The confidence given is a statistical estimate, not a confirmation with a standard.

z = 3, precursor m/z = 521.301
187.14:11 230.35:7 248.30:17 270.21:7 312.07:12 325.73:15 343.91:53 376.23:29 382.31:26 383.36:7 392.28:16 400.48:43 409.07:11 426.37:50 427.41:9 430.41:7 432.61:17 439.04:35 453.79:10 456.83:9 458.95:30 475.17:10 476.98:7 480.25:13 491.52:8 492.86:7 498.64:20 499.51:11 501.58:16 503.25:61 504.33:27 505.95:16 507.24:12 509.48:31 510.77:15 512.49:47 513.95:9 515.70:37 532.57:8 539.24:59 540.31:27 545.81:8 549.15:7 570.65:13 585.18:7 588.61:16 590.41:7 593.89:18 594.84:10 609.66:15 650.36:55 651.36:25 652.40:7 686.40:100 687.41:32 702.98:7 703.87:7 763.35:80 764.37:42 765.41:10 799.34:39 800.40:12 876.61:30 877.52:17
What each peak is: 312.07 y2 | 426.37 y3 | 539.24 y4 | 270.21 y4 2+ | 686.40 y5 | 343.91 y5 2+ | 799.34 y6 | 400.48 y6 2+ | 456.83 y7 2+ | 503.25 b2 | 650.36 b3 | 763.35 b4 | 876.61 b5 | 439.04 b5 2+ | 512.49 b6 2+ | 515.70 prec-H2O 3+ | 427.41 y3 iso1 | 504.33 b2 iso1 | 540.31 y4 iso1 | 651.36 b3 iso1 | 687.41 y5 iso1 | 764.37 b4 iso1 | 800.40 y6 iso1 | 877.52 b5 iso1
Plausible peptides:
  [TMT6plex]-C[Carbamidomethyl]IFLLFINHR 99%
Modified residues: a TMT 6/10/11-plex tag on the N-terminus and carbamidomethylation on C1; Elemental formula: C71[13C]4H117N18[15N]O15S; Calculated mass: 1560.8802 Da; Explained intensity: 64%; Bonds covered: 7 of 9; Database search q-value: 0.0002; Protein: DNA mismatch repair protein Mlh1 (MLH1, P40692); Position in protein: 256-265; Species: Homo sapiens; Precursor neutral mass: 1560.881 Da; Order not fixed by the main ion series: C1-I2, H9-R10

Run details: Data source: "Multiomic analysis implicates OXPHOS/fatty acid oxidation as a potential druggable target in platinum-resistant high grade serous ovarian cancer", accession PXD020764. Organism(s): Homo sapiens. Sample conditions: material: cells; health: high grade serous ovarian cancer; extract: acetyl-lysine peptide enrichment (acetylome); multiplexed conditions: cell line pairs (platinum-sensitive and resistant), carboplatin 8 h, 24 h or vehicle, plus bridge channel. The protease here was trypsin. Spectra from Orbitrap Fusion, fragmentation method CID. Fragment masses are of low resolution, good to about 0.5 m/z.